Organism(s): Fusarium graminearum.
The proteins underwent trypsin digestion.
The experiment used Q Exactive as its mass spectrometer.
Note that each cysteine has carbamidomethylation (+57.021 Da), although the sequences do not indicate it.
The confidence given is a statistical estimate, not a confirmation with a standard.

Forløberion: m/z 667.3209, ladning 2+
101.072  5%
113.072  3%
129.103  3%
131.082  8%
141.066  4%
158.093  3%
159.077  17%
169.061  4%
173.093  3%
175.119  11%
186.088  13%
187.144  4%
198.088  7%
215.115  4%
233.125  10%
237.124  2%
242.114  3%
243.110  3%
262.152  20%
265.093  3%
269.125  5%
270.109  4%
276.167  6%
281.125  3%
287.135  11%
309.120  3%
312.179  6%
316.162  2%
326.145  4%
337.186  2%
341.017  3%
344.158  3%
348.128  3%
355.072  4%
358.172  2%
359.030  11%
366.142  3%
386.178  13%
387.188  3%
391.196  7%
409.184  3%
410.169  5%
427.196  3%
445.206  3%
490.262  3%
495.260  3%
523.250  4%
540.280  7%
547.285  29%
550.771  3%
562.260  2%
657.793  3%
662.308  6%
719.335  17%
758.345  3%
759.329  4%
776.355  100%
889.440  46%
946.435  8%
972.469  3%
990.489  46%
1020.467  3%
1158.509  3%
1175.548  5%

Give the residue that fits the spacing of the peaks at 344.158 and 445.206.
It works out to 101.048, which fits threonine (T) (residue mass 101.048).

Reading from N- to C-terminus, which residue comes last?
Arginine, R.

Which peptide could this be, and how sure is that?
GTGQTLGGDGVESR - high

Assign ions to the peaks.
101.07 → immonium Q
131.08 → a2
141.07 → b2-H2O
158.09 → y1-NH3
159.08 → b2
175.12 → y1
186.09 → int GQ
198.09 → b3-H2O
262.15 → y2
269.13 → int TGQ-H2O
287.14 → int TGQ
316.16 → a4
326.15 → b4-H2O
344.16 → b4
391.20 → y3
427.20 → b5-H2O
445.21 → b5
490.26 → y4
540.28 → b6-H2O
547.29 → y5
550.77 → y11-H2O++
662.31 → y6
719.34 → y7
758.35 → y8-H2O
759.33 → y8-NH3
776.36 → y8
889.44 → y9
972.47 → y10-H2O
990.49 → y10

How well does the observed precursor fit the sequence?
We calculate m/z 667.3208, so the error is +0.2 ppm.

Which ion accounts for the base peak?
The peak at m/z 776.355 is assigned to y8, which represents the last 8 residues (GGDGVESR), charge 1+.